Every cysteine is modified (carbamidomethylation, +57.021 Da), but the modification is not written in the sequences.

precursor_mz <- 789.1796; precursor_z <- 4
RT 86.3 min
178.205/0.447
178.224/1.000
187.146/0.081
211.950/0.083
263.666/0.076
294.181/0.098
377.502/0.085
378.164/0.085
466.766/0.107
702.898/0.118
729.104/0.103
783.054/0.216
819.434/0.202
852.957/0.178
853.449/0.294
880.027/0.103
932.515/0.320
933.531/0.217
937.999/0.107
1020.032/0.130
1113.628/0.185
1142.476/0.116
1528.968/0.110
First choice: LIHEPSAALLAYGIGQDSPTGK[GG]SNILVFK - 60%
Observed mass: 3152.689 Da
Ions assigned:
- y2, 294.18
- b9^2+, 466.77
- y12^2+, 702.90
- b8, 819.43
- y15^2+, 852.96
- b9, 932.52
- y17^2+, 938.00

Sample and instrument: Organism(s): Homo sapiens. Experimental condition: strain: HEK293T; material: cells; extract: K-ε-GG ubiquitin remnant peptide enrichment. Peptides were generated by digestion with trypsin. For these measurements the instrument was Orbitrap Fusion Lumos and fragmentation was done by HCD.